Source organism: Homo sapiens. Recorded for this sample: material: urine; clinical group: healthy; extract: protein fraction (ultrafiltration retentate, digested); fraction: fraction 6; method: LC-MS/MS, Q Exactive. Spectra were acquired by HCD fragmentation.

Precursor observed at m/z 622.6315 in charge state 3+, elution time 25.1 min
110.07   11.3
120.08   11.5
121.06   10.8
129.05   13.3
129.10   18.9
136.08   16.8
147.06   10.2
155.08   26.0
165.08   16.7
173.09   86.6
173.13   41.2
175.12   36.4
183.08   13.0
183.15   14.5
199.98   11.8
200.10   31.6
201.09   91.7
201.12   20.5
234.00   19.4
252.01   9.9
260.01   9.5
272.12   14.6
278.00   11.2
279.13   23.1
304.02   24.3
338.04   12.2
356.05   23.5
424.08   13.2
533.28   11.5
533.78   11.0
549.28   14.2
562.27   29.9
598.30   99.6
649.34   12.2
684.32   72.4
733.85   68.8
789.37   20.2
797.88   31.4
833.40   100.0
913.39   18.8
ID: AEAQVGDERDYVC[Carbamidomethyl]VVR
Match confidence: 99%
PTMs: carbamidomethylation on C13
Protein match: Basal cell adhesion molecule (BCAM, P50895)
Position in protein: 113-128
Taxon: Homo sapiens
Peak annotations:
mz,ion
175.12,y1+
533.28,y4+
533.78,y8++
598.30,y9++
684.32,y11++
733.85,y12++
797.88,y13++
833.40,y14++
201.09,b2+
272.12,b3+
789.37,y13-NH3++
183.08,b2-H2O+
173.09,a2+
200.10,AQ internal
136.08,imm. Y